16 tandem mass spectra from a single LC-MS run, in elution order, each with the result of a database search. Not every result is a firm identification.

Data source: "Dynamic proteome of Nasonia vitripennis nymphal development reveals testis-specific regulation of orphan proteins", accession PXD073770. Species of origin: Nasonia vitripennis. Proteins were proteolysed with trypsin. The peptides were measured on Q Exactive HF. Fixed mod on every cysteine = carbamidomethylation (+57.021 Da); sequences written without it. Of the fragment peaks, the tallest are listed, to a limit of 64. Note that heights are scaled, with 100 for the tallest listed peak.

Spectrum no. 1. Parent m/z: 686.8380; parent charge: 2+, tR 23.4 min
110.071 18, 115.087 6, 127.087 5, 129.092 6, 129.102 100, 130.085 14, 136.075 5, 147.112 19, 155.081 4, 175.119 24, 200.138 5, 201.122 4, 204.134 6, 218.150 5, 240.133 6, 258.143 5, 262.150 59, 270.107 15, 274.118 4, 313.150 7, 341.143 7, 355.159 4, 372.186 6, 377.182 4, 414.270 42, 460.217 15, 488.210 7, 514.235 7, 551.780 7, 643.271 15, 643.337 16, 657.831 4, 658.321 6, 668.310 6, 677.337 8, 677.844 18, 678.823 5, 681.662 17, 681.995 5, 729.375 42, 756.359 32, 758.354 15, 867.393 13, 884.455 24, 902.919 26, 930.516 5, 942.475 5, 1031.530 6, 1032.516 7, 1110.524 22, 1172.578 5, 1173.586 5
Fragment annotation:
175.119  y1+ +R
262.150  y2+ +S
377.182  y3+ +D
514.235  y4+ +H
643.271  y5+ +E
756.359  y6+ +I
884.455  y7+ +K
1031.530  y8+ +F
551.780  y9++ +A
657.831  y11++ +PD
155.081  b2+ +GP
270.107  b3+ +D
341.143  b4+ +A
488.210  b5+ +F
1110.524  b10+
127.087  a2+
313.150  a4+
460.217  a5+
677.337  precursor-H2O++
110.071  immonium H
677.844  precursor-H2O++ 13C
Peptide: GPDAFKIEHDSR at M+1 (99%)
Modified residues: none
Matched intensity: 43%
Measured neutral mass: 1371.661 Da (M+1 peak)

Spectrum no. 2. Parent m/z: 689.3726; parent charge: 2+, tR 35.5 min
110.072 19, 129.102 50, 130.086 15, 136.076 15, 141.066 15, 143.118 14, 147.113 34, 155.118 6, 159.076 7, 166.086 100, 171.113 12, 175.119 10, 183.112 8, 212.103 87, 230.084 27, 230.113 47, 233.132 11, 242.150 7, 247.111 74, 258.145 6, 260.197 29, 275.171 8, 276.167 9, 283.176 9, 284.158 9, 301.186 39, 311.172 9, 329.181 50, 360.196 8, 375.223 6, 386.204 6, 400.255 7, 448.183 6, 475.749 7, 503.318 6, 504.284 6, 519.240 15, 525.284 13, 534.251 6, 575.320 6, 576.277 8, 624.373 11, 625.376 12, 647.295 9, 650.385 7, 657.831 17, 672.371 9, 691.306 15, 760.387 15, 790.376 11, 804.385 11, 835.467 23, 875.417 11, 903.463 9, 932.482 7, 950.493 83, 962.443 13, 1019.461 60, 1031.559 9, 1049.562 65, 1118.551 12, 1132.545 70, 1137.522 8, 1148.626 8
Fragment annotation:
147.113  y1+ +K
260.197  y2+ +I
375.223  y3+ +D
503.318  y4+ +K
650.385  y5+ +F
835.467  y7+ +GQ
950.493  y8+ +N(+0.98)
475.749  y8++
1049.562  y9+ +V
525.284  y9++
1148.626  y10+ +V
159.076  b2+ +GT
230.113  b3+ +A
329.181  b4+ +V
875.417  b9+
1118.551  b11+ +KD
129.102  y1-H2O+
130.086  y1-NH3+
932.482  y8-H2O+
1031.559  y9-H2O+
141.066  b2-H2O+
212.103  b3-H2O+
311.172  b4-H2O+
301.186  a4+
143.118  internal-AV-CO
171.113  internal-AV
448.183  internal-N(+0.98)GQF
504.284  internal-FKDI
Peptide: GTAVVN(+0.98)GQFKDIK (99%)
Modified residues: deamidation on N6
Precursor error: +0.5 ppm
Matched intensity: 51%
Measured neutral mass: 1376.731 Da

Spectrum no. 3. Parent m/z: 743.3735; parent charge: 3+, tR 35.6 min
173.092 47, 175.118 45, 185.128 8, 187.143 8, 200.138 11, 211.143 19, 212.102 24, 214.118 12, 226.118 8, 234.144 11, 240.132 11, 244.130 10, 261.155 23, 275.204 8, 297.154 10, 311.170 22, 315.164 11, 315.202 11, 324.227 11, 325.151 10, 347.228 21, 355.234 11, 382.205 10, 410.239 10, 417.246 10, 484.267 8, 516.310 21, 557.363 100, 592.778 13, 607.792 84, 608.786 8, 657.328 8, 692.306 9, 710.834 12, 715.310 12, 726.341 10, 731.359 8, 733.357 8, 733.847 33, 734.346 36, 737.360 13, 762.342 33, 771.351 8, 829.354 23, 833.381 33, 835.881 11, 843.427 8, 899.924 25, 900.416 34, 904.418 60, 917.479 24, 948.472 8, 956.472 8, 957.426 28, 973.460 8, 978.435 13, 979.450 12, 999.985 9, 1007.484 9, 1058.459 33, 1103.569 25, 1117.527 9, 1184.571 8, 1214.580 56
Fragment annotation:
175.118  y1+ +R
692.306  y5+
829.354  y6+ +H
900.416  y7+ +A
957.426  y8+ +G
1058.459  y9+ +T
771.351  y13++
835.881  y14++ +E
899.924  y15++ +K
956.472  y16++ +I
214.118  b3+ +GGV
315.164  b4+ +T
762.342  y13-H2O++
297.154  b4-H2O+
410.239  b5-H2O+
Peptide: GGVTIKEINQQTGAHCELDR at M+2 (98%)
Modified residues: only the fixed ones
Matched intensity: 24%
Measured neutral mass: 2227.099 Da (M+2 peak)

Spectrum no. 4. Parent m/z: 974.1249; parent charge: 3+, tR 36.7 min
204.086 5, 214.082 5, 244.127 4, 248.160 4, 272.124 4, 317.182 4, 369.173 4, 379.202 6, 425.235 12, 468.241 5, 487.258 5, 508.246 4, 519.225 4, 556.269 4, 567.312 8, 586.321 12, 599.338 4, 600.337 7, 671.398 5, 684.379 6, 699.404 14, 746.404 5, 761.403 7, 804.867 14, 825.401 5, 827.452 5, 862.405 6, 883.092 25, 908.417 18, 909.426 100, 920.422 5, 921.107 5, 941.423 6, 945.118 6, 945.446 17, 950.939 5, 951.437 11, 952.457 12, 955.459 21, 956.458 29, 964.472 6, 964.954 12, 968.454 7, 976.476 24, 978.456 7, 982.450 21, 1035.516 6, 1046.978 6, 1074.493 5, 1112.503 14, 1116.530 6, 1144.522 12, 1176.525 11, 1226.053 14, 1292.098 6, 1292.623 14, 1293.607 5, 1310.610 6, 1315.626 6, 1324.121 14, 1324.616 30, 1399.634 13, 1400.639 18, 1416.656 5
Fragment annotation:
248.160  y2+ +TK
379.202  y3+ +M
508.246  y4+ +E
976.476  y8+
804.867  y13++
982.450  y16++ +PEE
1176.525  y19++ +EMK
1226.053  y20++ +V
1324.121  y22++ +PV
272.124  b3+ +AAE
369.173  b4+ +P
468.241  b5+ +V
567.312  b6+ +V
1310.610  b12+
862.405  y7-NH3+
1144.522  y19-CH4SO++
1315.626  y22-NH3++
1035.516  b10-NH3+
1292.623  b12-H2O+
1293.607  b12-NH3+
244.127  a3+
425.235  internal-EPVV
1324.616  y22++ 13C
Peptide: AAEPVVEMKPEEPKM(+15.99)EMPQKDEMTK at M+2 (55%) or AAEPVVEMKPEEPKMEM(+15.99)PQKDEMTK at M+2 (35%)
The site of the modification is ambiguous.
Measured neutral mass: 2919.353 Da (M+2 peak)

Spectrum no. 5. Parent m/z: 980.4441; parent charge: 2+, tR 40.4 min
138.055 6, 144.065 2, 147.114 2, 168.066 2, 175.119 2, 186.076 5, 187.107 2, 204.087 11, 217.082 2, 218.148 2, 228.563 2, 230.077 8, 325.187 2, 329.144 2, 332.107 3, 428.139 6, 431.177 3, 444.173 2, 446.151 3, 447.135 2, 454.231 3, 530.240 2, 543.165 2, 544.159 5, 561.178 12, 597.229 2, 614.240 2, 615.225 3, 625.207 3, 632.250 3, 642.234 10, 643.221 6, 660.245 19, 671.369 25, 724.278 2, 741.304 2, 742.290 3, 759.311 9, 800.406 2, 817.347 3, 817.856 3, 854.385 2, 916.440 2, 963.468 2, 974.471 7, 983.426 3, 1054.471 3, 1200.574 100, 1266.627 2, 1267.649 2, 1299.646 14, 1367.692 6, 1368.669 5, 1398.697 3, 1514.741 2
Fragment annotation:
147.114  y1+ +K
218.148  y2+ +A
671.369  y6+
800.406  y7+ +E
974.471  y9+ +SS
1200.574  y11+ +PE
1299.646  y12+ +V
1398.697  y13+ +V
230.077  b2+ +ND
446.151  b4+ +SE
561.178  b5+ +D
660.245  b6+ +V
759.311  b7+ +V
428.139  b4-H2O+
543.165  b5-H2O+
544.159  b5-NH3+
642.234  b6-H2O+
643.221  b6-NH3+
741.304  b7-H2O+
742.290  b7-NH3+
632.250  a6+
217.082  internal-SE
325.187  internal-PQV
332.107  internal-DSE
431.177  internal-SEDV
447.135  internal-DSED
454.231  internal-EPQV
Peptide: NDSEDVVPESSEPQVEAK at M+1 (99%)
Modified residues: none
Matched intensity: 75%
Measured neutral mass: 1958.874 Da (M+1 peak)

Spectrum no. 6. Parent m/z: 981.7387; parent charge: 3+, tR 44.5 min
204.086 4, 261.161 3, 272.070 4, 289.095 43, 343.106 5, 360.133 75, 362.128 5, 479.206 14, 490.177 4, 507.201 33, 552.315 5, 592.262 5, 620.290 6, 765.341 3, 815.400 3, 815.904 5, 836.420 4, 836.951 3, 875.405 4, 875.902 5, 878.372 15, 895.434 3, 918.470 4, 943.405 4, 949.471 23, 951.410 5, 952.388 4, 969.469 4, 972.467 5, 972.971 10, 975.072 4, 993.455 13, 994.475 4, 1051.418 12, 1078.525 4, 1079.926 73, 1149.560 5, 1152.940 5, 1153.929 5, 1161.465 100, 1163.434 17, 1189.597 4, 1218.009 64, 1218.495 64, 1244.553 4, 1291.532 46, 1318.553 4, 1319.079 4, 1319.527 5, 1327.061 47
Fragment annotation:
592.262  y4+
878.372  y14++
1051.418  y17++ +GCE
1079.926  y18++ +G
1161.465  y19++ +Y
1218.009  y20++ +I
1291.532  y21++ +F
1327.061  y22++ +A
289.095  b2+ +CQ
360.133  b3+ +A
507.201  b4+ +F
620.290  b5+ +I
1319.527  b22++
1152.940  y19-NH3++
1318.553  y22-NH3++
272.070  b2-NH3+
343.106  b3-NH3+
490.177  b4-NH3+
765.341  b6-H2O+
479.206  a4+
975.072  precursor-H2O+++
261.161  internal-FI
Peptide: CQAFIYGGCEGNANRYETEEQCER at M+2 (90%)
Modified residues: only the fixed ones
Matched intensity: 72%
Measured neutral mass: 2942.194 Da (M+2 peak)

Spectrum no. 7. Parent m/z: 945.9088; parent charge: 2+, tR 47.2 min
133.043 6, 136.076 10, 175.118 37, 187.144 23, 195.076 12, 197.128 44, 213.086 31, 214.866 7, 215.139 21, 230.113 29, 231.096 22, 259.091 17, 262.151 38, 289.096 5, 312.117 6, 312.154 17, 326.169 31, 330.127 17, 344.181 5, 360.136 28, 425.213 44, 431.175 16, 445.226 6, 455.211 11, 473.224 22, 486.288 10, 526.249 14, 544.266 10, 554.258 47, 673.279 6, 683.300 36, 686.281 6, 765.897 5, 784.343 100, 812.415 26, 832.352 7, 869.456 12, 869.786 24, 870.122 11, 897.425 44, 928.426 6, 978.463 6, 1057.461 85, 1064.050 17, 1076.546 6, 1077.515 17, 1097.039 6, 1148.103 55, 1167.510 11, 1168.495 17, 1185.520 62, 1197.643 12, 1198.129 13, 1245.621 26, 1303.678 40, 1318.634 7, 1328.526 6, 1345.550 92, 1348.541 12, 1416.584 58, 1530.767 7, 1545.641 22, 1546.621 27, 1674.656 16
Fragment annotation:
175.118  y1+ +R
262.151  y2+ +S
425.213  y3+ +Y
554.258  y4+ +E
683.300  y5+ +E
784.343  y6+ +T
897.425  y7+ +I
1057.461  y8+ +C
1185.520  y9+ +Q
1345.550  y10+ +C
673.279  y10++
1416.584  y11+ +A
1545.641  y12+ +E
1674.656  y13+ +E
215.139  b2+ +LT
344.181  b3+ +E
473.224  b4+ +E
544.266  b5+ +A
832.352  b7+ +CQ
1167.510  y9-H2O+
1168.495  y9-NH3+
1328.526  y10-NH3+
197.128  b2-H2O+
326.169  b3-H2O+
455.211  b4-H2O+
526.249  b5-H2O+
686.281  b6-H2O+
187.144  a2+
445.226  a4+
213.086  internal-TE-H2O
231.096  internal-TE
259.091  internal-EE
289.096  internal-CQ
312.117  internal-EEA-H2O
330.127  internal-EEA
360.136  internal-ACQ
431.175  internal-TEEA
133.043  immonium C(cam)
136.076  immonium Y
Peptide: LTEEACQCITEEYSR at M+2 (99%)
Modified residues: only the fixed ones
Matched intensity: 72%
Measured neutral mass: 1889.803 Da (M+2 peak)

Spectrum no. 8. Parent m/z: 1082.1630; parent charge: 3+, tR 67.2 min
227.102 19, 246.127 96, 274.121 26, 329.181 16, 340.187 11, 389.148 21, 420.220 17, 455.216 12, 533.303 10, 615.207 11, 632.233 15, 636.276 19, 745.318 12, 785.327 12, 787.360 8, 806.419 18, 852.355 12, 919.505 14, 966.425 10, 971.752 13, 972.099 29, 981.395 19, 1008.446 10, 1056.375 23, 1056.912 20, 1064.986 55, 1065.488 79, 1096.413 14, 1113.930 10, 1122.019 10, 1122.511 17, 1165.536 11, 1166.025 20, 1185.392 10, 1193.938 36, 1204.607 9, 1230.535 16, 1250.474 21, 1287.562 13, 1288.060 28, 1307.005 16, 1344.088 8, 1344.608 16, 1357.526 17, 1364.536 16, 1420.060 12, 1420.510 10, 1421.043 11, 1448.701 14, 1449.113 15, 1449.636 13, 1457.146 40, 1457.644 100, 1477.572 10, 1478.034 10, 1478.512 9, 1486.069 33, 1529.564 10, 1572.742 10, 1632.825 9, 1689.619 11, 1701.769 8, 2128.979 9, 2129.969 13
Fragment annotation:
420.220  y4+
533.303  y5+ +L
806.419  y7+ +CL
919.505  y8+ +L
1572.742  y14+
1701.769  y15+ +E
2128.979  y19+
1064.986  y19++
1122.511  y20++ +N(+0.98)
1166.025  y21++ +S
1230.535  y22++ +E
1288.060  y23++ +D
1344.608  y24++ +I
1457.644  y26++ +PE
972.099  y26+++
329.181  b3+ +SLQ
1449.113  y26-NH3++
340.187  internal-PEI
455.216  internal-PEID
1065.488  y19++ 13C
2129.969  y19+ 13C
Peptide: SLQPEIDESN(+0.98)PCGLENGGCQHLCLLSSAR at M+2 (40%) or SLQPEIDESNPCGLENGGCQHLCLLSSAR at M+3 (40%) or SLQPEIDESNPCGLEN(+0.98)GGCQHLCLLSSAR at M+2 (5%)
Either deamidation, or the instrument picked a heavier isotope.
Measured neutral mass: 3243.467 Da (M+2 peak)

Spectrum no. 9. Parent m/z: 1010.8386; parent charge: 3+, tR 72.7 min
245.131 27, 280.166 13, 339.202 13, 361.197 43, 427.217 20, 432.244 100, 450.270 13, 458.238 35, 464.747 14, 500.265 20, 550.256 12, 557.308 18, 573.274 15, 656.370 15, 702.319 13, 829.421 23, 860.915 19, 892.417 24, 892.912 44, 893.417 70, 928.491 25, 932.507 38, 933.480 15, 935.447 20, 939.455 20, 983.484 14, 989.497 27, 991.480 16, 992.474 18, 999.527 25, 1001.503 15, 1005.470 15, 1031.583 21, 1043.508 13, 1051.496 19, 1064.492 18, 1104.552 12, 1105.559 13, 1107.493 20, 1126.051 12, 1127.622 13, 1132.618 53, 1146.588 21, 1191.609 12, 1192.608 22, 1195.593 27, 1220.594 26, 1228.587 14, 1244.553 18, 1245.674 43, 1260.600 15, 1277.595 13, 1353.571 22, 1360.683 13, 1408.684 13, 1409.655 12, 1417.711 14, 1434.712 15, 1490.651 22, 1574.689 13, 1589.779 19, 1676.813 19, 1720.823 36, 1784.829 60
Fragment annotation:
361.197  y2+ +WR
702.319  y5+ +PED
1064.492  y8+ +PQH
1490.651  y12+
1195.593  y20++
1408.684  y24++
939.455  y24+++
Peptide: VLPTVEPGYMKPLLPEEAPQHPEDWR at M+2 (60%)
Measured neutral mass: 3029.494 Da (M+2 peak)

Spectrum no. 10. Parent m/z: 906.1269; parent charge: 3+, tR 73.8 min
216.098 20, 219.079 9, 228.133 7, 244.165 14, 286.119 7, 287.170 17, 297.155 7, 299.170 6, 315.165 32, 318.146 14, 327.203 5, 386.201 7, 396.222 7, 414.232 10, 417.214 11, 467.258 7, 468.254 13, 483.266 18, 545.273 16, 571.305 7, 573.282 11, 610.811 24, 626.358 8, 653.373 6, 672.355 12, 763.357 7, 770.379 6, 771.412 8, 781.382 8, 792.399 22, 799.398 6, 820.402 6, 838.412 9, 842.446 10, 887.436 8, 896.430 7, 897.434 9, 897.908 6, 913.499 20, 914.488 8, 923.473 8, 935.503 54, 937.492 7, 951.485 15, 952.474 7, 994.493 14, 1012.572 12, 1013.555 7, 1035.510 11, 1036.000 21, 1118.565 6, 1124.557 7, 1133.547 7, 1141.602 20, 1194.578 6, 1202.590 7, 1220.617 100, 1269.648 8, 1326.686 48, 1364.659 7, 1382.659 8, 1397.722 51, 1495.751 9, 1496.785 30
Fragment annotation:
483.266  y5+
653.373  y7+ +GL
935.503  y10+ +PGQ
468.254  y10++
1220.617  y13+ +PGM
610.811  y13++
219.079  b2+ +AM(+15.99)
318.146  b3+ +V
417.214  b4+ +V
545.273  b5+ +Q
770.379  b8+ +PGA
1382.659  b16+
1495.751  b17+ +I
1364.659  b16-H2O+
286.119  internal-PGM
299.170  internal-QGL
327.203  internal-VVQ
396.222  internal-QGLP
Peptide: AM(+15.99)VVQPGAGGPGSVTGIPGMPGQGLPGGPR at M+1 (90%)
Modified residues: oxidation on M2
Matched intensity: 36%
Measured neutral mass: 2715.359 Da (M+1 peak)

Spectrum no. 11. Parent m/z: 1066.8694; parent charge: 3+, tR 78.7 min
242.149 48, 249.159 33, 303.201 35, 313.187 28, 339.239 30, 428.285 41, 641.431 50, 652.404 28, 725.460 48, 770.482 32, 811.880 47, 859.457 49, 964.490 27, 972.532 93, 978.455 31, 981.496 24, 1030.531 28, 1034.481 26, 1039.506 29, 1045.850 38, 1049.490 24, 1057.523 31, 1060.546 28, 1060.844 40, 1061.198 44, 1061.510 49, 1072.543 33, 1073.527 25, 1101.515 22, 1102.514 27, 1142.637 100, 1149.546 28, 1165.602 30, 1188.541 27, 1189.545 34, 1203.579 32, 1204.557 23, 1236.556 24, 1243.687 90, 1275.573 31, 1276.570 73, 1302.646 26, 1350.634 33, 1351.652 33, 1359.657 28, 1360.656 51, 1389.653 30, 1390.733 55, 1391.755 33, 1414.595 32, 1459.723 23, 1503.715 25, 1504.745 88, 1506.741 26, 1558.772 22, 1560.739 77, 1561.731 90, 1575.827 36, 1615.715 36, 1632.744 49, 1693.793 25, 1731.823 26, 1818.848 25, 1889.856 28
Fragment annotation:
303.201  y3+ +VGK
641.431  y6+ +PLK
770.482  y7+ +E
972.532  y9+ +SD
1142.637  y11+ +GI
1243.687  y12+ +T
1390.733  y13+ +F
1575.827  y15+ +AN
339.239  b3+ +KPL
652.404  b6+ +EAL
1072.543  b10+
1203.579  b11+ +M
1350.634  b12+ +F
811.880  b15++ +SNA
1693.793  b16+ +A
1236.556  y23-NH3++
1060.546  precursor-H2O+++
1060.844  precursor-NH3+++
242.149  internal-ALG
Peptide: KPLEALGM(+15.99)TDMFSNAANFTGISDEPLKVGK at M+1 (80%) or KPLEALGMTDM(+15.99)FSNAANFTGISDEPLKVGK at M+1 (10%)
The site of the modification is ambiguous.
Measured neutral mass: 3197.586 Da (M+1 peak)

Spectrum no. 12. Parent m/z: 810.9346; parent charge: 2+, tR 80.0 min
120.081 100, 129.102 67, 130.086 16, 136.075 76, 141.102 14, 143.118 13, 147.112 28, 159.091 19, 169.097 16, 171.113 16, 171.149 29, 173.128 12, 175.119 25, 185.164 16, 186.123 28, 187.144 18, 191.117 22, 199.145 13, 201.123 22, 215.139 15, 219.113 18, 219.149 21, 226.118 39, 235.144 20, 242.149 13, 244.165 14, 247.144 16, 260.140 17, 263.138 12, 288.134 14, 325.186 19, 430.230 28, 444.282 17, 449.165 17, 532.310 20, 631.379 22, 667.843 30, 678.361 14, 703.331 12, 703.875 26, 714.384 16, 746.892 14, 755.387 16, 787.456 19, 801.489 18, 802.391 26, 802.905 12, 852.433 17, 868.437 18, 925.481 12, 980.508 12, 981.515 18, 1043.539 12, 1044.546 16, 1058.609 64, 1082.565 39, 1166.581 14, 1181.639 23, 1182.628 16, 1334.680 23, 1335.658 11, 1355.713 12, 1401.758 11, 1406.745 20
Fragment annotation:
175.119  y1+ +R
868.437  y7+
981.515  y8+ +L
1082.565  y9+ +T
1181.639  y10+ +V
1406.745  y12+ +PQ
703.875  y12++
186.123  a2+
136.075  immonium Y
Peptide: NVPQVTLCLYSLGR at M+1 (90%)
Modified residues: only the fixed ones
Matched intensity: 19%
Measured neutral mass: 1619.855 Da (M+1 peak)

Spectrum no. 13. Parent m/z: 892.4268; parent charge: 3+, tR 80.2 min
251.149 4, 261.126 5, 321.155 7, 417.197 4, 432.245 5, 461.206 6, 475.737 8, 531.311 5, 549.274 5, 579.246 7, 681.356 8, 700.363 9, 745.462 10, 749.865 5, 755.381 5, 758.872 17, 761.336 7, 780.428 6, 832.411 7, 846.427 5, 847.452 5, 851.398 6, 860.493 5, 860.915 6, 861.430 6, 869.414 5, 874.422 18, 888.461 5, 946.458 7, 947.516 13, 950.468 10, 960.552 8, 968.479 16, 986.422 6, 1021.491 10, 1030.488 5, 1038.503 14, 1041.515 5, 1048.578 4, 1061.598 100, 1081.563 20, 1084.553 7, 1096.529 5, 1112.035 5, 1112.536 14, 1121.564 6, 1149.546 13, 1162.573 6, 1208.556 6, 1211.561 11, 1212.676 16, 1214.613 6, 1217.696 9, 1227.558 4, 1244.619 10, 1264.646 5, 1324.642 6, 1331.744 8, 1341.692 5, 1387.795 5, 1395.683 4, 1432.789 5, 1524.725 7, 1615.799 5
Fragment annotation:
986.422  b9-NH3+
Peptide: N(+0.98)AREEM(+15.99)LAAQGTSTSQPPDELKER (20%) or NAREEM(+15.99)LAAQ(+0.98)GTSTSQPPDELKER (10%) or NAREEM(+15.99)LAAQGTSTSQ(+0.98)PPDELKER (10%)
The site of the modification is ambiguous.
Measured neutral mass: 2674.259 Da

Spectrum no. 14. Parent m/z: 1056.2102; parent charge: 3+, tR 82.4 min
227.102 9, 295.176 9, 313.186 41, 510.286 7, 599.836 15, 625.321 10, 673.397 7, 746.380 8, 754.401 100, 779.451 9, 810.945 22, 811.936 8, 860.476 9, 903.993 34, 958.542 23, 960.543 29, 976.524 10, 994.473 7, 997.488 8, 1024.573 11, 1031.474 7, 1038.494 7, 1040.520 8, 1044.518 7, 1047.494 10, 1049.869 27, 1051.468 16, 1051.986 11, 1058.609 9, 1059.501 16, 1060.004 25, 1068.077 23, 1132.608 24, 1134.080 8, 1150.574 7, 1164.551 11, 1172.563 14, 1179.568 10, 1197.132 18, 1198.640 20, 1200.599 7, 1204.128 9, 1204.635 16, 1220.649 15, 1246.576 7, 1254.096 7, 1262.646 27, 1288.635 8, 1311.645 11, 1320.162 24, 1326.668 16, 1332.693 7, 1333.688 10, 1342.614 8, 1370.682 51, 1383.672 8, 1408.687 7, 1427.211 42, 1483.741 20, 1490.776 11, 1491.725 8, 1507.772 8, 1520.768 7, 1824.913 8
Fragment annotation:
599.836  y10++
1507.772  y13+ +PPD
754.401  y13++
810.945  y14++ +L
860.476  y15++ +V
903.993  y16++ +S
960.543  y17++ +I
1024.573  y18++ +Q
1068.077  y19++ +S
1132.608  y20++ +E
1197.132  y21++ +E
1262.646  y22++ +M
1320.162  y23++ +D
1370.682  y24++ +T
1427.211  y25++ +L
1483.741  y26++ +I
313.186  b3+ +QAI
1031.474  b9+
1246.576  b11+ +SQ
1490.776  y13-NH3+
1311.645  y23-NH3++
295.176  b3-H2O+
510.286  b5-NH3+
625.321  b6-NH3+
1342.614  b12-NH3+
1049.869  precursor-H2O+++
Peptide: QAILTDMEESQISVLPPDLAQEAQNLRR at M+1 (99%)
Modified residues: none
Matched intensity: 60%
Measured neutral mass: 3165.609 Da (M+1 peak)

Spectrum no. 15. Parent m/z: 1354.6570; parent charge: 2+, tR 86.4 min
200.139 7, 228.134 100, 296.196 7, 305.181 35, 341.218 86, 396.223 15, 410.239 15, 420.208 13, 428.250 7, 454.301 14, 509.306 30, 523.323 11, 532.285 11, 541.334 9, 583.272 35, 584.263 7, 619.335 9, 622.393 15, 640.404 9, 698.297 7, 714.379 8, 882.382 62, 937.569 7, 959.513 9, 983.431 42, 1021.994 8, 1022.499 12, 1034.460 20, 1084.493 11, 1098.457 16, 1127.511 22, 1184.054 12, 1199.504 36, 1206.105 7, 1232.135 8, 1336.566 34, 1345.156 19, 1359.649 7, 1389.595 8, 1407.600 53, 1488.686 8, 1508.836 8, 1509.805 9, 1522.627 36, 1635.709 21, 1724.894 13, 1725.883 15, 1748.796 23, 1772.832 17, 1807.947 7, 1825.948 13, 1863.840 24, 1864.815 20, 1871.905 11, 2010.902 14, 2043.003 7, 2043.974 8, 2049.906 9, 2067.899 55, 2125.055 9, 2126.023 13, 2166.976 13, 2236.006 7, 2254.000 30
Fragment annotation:
305.181  y3+ +SAK
420.208  y4+ +D
583.272  y5+ +Y
698.297  y6+ +D
882.382  y8+ +PS
983.431  y9+ +T
1098.457  y10+ +D
1199.504  y11+ +T
1336.566  y12+ +H
1407.600  y13+ +A
1522.627  y14+ +D
1635.709  y15+ +L
1748.796  y16+ +L
2010.902  y18+ +FD
2067.899  y19+ +G
1034.460  y19++
2166.976  y20+ +V
2254.000  y21+ +S
1127.511  y21++
1184.054  y22++ +I
228.134  b2+ +IN
341.218  b3+ +I
454.301  b4+ +I
541.334  b5+ +S
640.404  b6+ +V
959.513  b9+ +GFD
1724.894  b16+
2125.055  b20+
1389.595  y13-H2O+
2049.906  y19-H2O+
2236.006  y21-H2O+
523.323  b5-H2O+
622.393  b6-H2O+
200.139  a2+
1345.156  precursor-H2O++
428.250  internal-NIIS
1725.883  b16+ 13C
Peptide: INIISVGFDLLDAHTDTPSDYDSAK at M+1 (99%)
Modified residues: none
Matched intensity: 75%
Measured neutral mass: 2707.299 Da (M+1 peak)

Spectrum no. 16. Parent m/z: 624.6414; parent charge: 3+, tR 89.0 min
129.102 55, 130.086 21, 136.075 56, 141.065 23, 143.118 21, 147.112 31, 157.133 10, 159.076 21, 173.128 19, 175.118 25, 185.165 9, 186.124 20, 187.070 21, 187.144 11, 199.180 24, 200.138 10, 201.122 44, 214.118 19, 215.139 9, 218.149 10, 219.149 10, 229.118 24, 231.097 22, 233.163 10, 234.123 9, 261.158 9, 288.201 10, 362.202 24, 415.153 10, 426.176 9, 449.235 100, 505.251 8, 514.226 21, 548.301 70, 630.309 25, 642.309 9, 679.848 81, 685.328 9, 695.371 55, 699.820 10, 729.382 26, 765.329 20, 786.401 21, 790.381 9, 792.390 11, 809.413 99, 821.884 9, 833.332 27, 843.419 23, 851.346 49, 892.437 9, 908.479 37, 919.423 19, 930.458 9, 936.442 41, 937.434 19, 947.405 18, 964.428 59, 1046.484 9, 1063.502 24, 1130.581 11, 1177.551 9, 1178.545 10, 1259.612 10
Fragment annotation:
147.112  y1+ +K
218.149  y2+ +A
362.202  y4+ +GS
449.235  y5+ +S
548.301  y6+ +V
695.371  y7+ +F
809.413  y8+ +N
908.479  y9+ +V
1259.612  y12+ +E(+21.98)SI
630.309  y12++
679.848  y13++ +V
729.382  y14++ +V
786.401  y15++ +N
843.419  y16++ +N
187.070  b2+ +AD
415.153  b4+ +NN
514.226  b5+ +V
851.346  b8+ +VE(+21.98)S
964.428  b9+ +I
1063.502  b10+ +V
1177.551  b11+ +N
129.102  y1-H2O+
130.086  y1-NH3+
200.138  y2-H2O+
201.122  y2-NH3+
792.390  y8-NH3+
833.332  b8-H2O+
947.405  b9-NH3+
1046.484  b10-NH3+
159.076  a2+
936.442  a9+
186.124  internal-NV-CO
214.118  internal-NV
1178.545  b11+ 13C
Peptide: ADNNVVESIVNFVSGSAK with a sodium ion in place of a proton (+21.982 Da); the site is not settled (90%)
Measured neutral mass: 1870.902 Da